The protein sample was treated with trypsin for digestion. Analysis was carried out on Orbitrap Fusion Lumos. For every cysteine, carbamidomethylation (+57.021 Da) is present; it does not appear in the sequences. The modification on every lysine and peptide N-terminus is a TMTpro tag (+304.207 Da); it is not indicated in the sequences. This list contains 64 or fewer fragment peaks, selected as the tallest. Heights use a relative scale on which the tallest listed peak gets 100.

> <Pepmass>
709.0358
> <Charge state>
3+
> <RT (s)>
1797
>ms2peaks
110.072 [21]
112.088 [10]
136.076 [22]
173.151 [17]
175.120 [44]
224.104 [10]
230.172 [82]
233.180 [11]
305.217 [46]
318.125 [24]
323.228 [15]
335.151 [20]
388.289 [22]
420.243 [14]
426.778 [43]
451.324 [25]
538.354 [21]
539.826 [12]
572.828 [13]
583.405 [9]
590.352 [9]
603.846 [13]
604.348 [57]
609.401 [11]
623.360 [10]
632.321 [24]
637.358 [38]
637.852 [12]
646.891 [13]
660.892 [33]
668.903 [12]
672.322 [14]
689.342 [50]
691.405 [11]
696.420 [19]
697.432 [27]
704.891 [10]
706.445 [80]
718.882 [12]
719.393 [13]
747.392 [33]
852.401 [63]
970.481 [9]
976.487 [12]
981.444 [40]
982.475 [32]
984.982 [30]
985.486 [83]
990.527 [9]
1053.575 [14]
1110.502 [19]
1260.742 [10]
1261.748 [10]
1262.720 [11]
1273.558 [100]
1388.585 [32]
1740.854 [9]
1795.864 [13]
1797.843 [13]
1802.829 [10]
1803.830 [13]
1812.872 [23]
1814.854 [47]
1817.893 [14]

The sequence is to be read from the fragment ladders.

The 3+ precursor ion, m/z 709.0358, has neutral mass 2124.086 Da.

From the C-terminus, the y series, with water plus one proton (19.018) as its origin:
y1 175.120: +156.102 = R
y2 335.151: +160.031 = C(+57.02)
y ion 632.321: +297.170 = a gap (residues unknown)
y ion 689.342: +57.021 = G
y ion 852.401: +163.059 = Y
y ion 981.444: +129.043 = E
y ion 1110.502: +129.058 = E
y ion 1273.558: +163.056 = Y
y ion 1388.585: +115.027 = D
Beyond the last y ion, up to the whole peptide (MH+): 736.51 = K(+304.21) with the terminal +304.21

Partial sequence: KDYEEYG[297.170 Da]CR.

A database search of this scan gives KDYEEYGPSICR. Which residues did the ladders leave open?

Gap 297.170 -> PSI (297.169)
Its calculated mass is 2124.081 Da, and the precursor gives 2124.086.

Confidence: 0.99
Labelled peaks:
- y(10), 1273.558
- y(7), 852.401
- y(6), 689.342
- intact tag, 305.217
- y(1), 175.120
- b(2)²⁺, 426.778
- y(8), 981.444
- b(5)²⁺, 637.358
- b(7)²⁺, 747.392
- y(11), 1388.585
- y(2)-NH3, 318.125
- y(5), 632.321
- immonium Y, 136.076
- y(2), 335.151
- y(9), 1110.502
- y(6)-NH3, 672.322
- b(4)²⁺, 572.828
- b(6)²⁺, 718.882
- immonium R-NH3, 112.088